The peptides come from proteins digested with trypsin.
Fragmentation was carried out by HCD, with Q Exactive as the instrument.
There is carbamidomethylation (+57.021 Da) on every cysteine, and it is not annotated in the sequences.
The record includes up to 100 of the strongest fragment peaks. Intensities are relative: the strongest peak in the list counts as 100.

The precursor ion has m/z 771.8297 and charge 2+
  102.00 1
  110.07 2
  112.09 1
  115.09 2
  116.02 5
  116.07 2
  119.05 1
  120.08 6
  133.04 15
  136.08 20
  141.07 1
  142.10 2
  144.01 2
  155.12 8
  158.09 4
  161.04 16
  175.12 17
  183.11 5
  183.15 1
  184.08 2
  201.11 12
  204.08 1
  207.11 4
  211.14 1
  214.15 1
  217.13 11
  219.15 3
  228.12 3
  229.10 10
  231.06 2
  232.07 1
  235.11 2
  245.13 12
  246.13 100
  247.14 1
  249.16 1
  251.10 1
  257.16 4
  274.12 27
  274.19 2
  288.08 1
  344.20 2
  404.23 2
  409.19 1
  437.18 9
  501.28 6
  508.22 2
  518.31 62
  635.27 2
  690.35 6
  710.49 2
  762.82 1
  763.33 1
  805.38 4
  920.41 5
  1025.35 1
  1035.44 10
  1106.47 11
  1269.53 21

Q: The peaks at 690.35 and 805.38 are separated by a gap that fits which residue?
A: The peaks are 115.03 apart, matching aspartate (D) with residue mass 115.03.

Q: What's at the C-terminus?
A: R, arginine.

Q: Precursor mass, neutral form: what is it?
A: 1541.645 Da, found by subtracting 1.00728 from the m/z and multiplying the difference by 2.

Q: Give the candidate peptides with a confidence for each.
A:
  CIYADDDGDPFVR - high

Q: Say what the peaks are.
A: R-NH3 immonium (112.09), F immonium (120.08), a1 (133.04), Y immonium (136.08), y1-NH3 (158.09), y1 (175.12), int(YA-CO) (207.11), int(PF-CO) (217.13), int(FV-CO) (219.15), int(DD) (231.06), int(YA) (235.11), int(PF) (245.13), a2 (246.13), int(FV) (247.14), y2-NH3 (257.16), b2 (274.12), y2 (274.19), int(DDG) (288.08), int(PFV) (344.20), y3-NH3 (404.23), a3 (409.19), b3 (437.18), y4-NH3 (501.28), b4 (508.22), y4 (518.31), y11^2 (635.27), y6 (690.35), precursor-H2O^2 (762.82), precursor-H2O^2 isotope (763.33), y7 (805.38), y8 (920.41), b9 (1025.35), y9 (1035.44), y10 (1106.47), y11 (1269.53)

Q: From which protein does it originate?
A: Bm4830, isoform c (Bm4830, A0A1I9G238), residues 329 to 341; the same sequence is also encoded elsewhere (other genes: 1).